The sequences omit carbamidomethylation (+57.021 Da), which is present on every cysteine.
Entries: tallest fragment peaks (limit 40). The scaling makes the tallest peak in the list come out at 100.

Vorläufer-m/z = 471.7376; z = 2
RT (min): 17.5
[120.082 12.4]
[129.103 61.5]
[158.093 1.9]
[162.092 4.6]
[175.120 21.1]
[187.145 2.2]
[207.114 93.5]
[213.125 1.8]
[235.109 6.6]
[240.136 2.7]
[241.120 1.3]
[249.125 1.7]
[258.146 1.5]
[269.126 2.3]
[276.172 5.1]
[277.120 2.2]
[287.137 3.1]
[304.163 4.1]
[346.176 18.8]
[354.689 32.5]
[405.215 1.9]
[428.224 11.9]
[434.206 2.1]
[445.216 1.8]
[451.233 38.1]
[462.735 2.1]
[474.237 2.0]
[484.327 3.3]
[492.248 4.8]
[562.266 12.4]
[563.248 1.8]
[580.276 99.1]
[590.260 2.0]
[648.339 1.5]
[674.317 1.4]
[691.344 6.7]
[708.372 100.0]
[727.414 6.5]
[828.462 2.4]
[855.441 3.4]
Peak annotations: 120.08 = imm(F), 158.09 = y1-NH3, 175.12 = y1, 207.11 = a2, 235.11 = b2, 240.14 = int. KE-H2O, 249.13 = int. EF-CO, 258.15 = int. KE, 276.17 = int. FK, 277.12 = int. EF, 287.14 = y2-NH3, 304.16 = y2, 346.18 = b3-NH3, 354.69 = y5²⁺, 405.22 = int. FKE, 428.22 = y6²⁺, 434.21 = y3-NH3, 451.23 = y3, 462.74 = precursor-H2O²⁺, 474.24 = b4-H2O, 492.25 = b4, 562.27 = y4-H2O, 563.25 = y4-NH3, 580.28 = y4, 691.34 = y5-NH3, 708.37 = y5, 855.44 = y6
Rank 1: SFKEFER [0.99]
Formula: C43H63N11O13
Calculated mass: 941.4607 Da
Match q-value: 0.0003
Organism: Kuenenia stuttgartiensis
Measured neutral mass: 941.461 Da
Stretches of unproven order: none

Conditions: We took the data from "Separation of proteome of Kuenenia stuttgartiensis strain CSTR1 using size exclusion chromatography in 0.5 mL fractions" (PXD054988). Origin (species): Candidatus Kuenenia stuttgartensis. Recorded for this sample: run type: fraction series; strain: CSTR1; material: cell extract; extract: size exclusion fraction F3 (0.5 mL); fraction: F3. The digest was prepared with trypsin. Instrument: Orbitrap Fusion, HCD.